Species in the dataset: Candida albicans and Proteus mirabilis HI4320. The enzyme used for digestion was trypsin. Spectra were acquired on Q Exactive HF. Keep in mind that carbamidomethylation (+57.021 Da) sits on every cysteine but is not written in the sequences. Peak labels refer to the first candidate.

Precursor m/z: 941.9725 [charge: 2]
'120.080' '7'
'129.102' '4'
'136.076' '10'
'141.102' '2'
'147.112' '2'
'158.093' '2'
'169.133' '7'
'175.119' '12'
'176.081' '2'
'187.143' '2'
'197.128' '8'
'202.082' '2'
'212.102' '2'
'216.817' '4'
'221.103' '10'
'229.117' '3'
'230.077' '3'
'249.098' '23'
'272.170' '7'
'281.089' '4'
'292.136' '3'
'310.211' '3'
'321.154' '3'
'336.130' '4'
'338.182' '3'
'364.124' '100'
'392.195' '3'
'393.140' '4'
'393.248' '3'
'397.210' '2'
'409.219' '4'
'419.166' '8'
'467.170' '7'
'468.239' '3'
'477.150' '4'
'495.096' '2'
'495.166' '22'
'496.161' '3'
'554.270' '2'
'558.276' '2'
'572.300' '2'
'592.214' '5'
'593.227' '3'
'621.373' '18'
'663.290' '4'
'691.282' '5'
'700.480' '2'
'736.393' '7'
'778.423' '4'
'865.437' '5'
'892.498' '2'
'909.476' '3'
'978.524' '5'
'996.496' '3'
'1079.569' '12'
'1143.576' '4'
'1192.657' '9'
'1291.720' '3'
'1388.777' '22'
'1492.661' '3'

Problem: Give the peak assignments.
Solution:
imm. Y: 136.076
y1-17: 158.093
int. PV-28: 169.133
y1: 175.119
int. PV: 197.128
a2: 221.103
int. DL: 229.117
b2: 249.098
int. PVL: 310.211
y2-17: 321.154
a3: 336.130
y2: 338.182
b3: 364.124
y3-17: 392.195
y3: 409.219
a4: 467.170
b4-18: 477.150
b4: 495.166
b5: 592.214
y5: 621.373
a6: 663.290
b6: 691.282
y6: 736.393
y7: 865.437
y8: 978.524
y9: 1079.569
y10: 1192.657
y11: 1291.720
y12: 1388.777

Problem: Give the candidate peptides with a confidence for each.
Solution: (-17.03)-QHDMPVLTIEDLVAYR
How sure: 0.99

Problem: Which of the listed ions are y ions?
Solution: y1, y2, y3, y5, y6, y7, y8, y9, y10, y11 and y12.